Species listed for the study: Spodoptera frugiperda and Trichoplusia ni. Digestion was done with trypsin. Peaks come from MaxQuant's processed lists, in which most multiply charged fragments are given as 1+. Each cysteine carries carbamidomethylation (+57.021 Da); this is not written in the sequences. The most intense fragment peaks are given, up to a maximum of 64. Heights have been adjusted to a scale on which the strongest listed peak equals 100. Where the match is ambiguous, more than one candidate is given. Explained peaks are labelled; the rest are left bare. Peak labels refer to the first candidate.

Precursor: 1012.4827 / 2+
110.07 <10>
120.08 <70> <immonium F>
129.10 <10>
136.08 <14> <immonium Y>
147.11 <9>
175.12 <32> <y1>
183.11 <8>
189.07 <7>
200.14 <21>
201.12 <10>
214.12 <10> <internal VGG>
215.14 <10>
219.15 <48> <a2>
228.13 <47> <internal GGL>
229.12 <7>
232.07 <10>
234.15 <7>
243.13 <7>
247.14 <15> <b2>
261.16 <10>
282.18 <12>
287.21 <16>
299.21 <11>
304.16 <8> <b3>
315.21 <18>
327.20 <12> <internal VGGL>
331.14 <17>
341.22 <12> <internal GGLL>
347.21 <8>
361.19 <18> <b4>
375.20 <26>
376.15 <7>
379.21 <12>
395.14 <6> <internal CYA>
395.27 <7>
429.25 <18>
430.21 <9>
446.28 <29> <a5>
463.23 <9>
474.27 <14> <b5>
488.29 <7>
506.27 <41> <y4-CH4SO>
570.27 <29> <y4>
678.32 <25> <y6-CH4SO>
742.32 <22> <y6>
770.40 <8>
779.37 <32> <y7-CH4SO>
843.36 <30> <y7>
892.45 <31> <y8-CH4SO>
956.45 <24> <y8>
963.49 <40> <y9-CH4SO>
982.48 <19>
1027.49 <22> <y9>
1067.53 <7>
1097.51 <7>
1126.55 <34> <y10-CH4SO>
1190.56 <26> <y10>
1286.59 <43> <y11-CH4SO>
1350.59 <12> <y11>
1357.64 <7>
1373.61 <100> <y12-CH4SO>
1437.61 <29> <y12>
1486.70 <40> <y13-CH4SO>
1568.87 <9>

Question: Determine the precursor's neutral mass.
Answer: The calculation (m/z − 1.00728) × 2 returns 2022.951 Da.

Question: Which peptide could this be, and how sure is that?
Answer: FVGGLLSCYALTGDTM(+15.99)FR (0.99)

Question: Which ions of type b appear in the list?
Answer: b2, b3, b4 and b5.